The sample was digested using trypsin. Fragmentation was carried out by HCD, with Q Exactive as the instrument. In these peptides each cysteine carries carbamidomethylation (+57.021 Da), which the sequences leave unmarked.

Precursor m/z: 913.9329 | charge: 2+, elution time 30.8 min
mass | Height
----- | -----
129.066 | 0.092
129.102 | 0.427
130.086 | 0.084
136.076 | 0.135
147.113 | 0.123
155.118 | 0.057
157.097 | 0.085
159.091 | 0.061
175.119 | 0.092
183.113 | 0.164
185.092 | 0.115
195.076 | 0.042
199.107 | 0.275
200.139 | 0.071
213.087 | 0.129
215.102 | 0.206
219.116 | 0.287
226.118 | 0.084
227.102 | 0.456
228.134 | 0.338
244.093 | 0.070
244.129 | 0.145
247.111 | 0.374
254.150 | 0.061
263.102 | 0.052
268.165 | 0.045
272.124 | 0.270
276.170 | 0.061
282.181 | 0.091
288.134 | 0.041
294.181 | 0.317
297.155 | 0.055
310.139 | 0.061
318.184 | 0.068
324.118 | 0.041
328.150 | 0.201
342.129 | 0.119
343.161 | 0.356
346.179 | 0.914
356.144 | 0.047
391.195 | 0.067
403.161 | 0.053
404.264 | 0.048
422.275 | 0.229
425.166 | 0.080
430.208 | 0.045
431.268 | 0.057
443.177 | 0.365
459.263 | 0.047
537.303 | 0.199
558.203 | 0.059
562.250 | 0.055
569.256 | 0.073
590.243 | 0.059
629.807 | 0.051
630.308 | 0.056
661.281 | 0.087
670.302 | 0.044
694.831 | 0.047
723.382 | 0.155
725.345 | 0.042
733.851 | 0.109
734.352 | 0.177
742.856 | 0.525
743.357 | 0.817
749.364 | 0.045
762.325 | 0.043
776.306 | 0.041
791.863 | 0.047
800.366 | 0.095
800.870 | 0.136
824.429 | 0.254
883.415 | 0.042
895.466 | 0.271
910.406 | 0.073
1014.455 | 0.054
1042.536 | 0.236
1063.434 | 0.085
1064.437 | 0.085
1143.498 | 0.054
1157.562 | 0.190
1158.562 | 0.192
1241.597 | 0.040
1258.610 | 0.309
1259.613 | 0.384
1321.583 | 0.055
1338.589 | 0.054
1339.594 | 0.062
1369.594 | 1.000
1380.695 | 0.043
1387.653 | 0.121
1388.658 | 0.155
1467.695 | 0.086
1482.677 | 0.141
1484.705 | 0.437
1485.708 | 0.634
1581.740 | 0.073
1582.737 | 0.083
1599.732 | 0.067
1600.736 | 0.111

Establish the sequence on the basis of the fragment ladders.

The 2+ precursor at m/z 913.9329 corresponds to a neutral mass of 1825.851 Da.

Stepping through the y ions from the C-terminus, beginning from water plus a proton (19.018):
y1 147.113: +128.095 = K
y2 294.181: +147.068 = F
y3 422.275: +128.094 = K
y4 537.303: +115.028 = D
y5 723.382: +186.079 = W
y6 824.429: +101.047 = T
y7 895.466: +71.037 = A
y8 1042.536: +147.070 = F
y9 1157.562: +115.026 = D
y10 1258.610: +101.048 = T
y11 1387.653: +129.043 = E
y12 1484.705: +97.052 = P
y13 1599.732: +115.027 = tentatively D
From the last y ion to the intact peptide (MH+): 227.13 = a gap that fits A + R, or L/I + N, or Q + V (order open)

b series, N-terminal residue first, counted from a proton (1.007):
b(n) 129.066: +128.059 = a gap that fits Q, or A + G (order open)
b(n) 228.134: +99.068 = V
b(n) 343.161: +115.027 = tentatively D
b(n) 569.256: +226.095 = a gap that fits E + P (order open)
b(n) 670.302: +101.046 = T

The steps fix [128.059]V[115.027]PETDFATWDKFK, where a mass stands for residues that they leave open.

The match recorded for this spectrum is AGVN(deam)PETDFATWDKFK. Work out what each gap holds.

AG accounts for the 128.059 gap (calc. 128.059).
N(deam) accounts for the 115.027 gap (calc. 115.027).
Whole peptide: calculated 1825.852 Da, measured 1825.851.

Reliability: very strong, 99%
Labelled peaks: 743.36 = y_12++ M+1 | 1485.71 = y_12 M+1 | 742.86 = y_12++ | 1484.71 = y_12 | 129.10 = y_1-H2O | 1259.61 = y_10 M+1 | 443.18 = int N(deam)PET | 343.16 = b_4 | 228.13 = b_3 | 294.18 = y_2 | 1258.61 = y_10 | 895.47 = y_7 | 272.12 = int GVN(deam) | 824.43 = y_6 | 1042.54 = y_8 | 422.28 = y_3 | 328.15 = int PET | 537.30 = y_4 | 1158.56 = y_9 M+1 | 1157.56 = y_9 | 734.35 = y_12-H2O++ M+1 | 723.38 = y_5 | 1388.66 = y_11 M+1 | 800.87 = y_13++ M+1 | 147.11 = y_1 | 1387.65 = y_11 | 342.13 = int N(deam)PE | 1600.74 = y_13 M+1 | 733.85 = y_12-H2O++ | 800.37 = y_13++ | 129.07 = b_2 | 661.28 = int PETDFA | 130.09 = y_1-NH3 | 569.26 = b_6 | 200.14 = a_3 | 391.20 = int DKF | 1599.73 = y_13 | 159.09 = imm. W | 276.17 = y_2-H2O | 310.14 = int PET-H2O | 590.24 = int PETDF | 630.31 = y_10++ M+1 | 403.16 = int TWD | 629.81 = y_10++ | 404.26 = y_3-H2O | 791.86 = y_13-NH3++ | 430.21 = int WDK | 670.30 = b_7 | 324.12 = int N(deam)PE-H2O